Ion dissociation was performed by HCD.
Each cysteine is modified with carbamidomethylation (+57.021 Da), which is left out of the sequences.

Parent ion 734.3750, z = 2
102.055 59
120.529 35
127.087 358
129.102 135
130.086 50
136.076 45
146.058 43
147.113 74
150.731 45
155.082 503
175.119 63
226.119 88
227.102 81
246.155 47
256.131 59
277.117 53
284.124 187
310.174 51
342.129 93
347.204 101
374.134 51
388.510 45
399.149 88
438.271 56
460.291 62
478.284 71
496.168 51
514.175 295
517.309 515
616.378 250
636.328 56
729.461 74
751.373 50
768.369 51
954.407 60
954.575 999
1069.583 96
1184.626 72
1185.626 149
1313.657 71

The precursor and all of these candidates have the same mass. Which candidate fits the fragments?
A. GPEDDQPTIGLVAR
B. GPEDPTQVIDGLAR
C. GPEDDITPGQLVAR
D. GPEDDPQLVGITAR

Answer: D
Ion types: b and y; matched: 11 for A, 8 for B, 10 for C and 15 for D.

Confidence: 99%
Peak labels: 102.055: E immonium, 127.087: a2, 155.082: b2, 175.119: y1, 226.119: internal-PQ, 227.102: internal-PE, 246.155: y2, 256.131: a3, 284.124: b3, 342.129: internal-PED, 347.204: y3, 399.149: b4, 438.271: internal-PQLV, 460.291: y4, 496.168: b5-H2O, 514.175: b5, 517.309: y5, 616.378: y6, 729.461: y7, 954.575: y9, 1069.583: y10, 1184.626: y11, 1313.657: y12